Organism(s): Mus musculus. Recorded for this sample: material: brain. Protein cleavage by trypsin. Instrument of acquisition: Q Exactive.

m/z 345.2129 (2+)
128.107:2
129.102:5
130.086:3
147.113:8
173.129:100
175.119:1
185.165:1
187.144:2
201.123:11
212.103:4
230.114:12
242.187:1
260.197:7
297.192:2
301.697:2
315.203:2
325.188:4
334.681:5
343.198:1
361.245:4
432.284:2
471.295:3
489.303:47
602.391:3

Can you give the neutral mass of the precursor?
Taking the proton mass 1.00728 off the m/z and then multiplying by 2 gives 688.411 Da.

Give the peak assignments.
y1 +K = 147.113, y2 +L = 260.197, y3 +T = 361.245, y4 +A = 432.284, y5 +G = 489.303, y6 +L = 602.391, y6²⁺ = 301.697, b2 +SL = 201.123, y1-H2O = 129.102, y1-NH3 = 130.086, y2-H2O = 242.187, y5-H2O = 471.295, a2 = 173.129, int(GAT-H2O) = 212.103, int(GAT) = 230.114, int(LGAT) = 343.198

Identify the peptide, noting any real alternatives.
SLGATLK (confidence 85%) / SLGATIK (confidence 10%)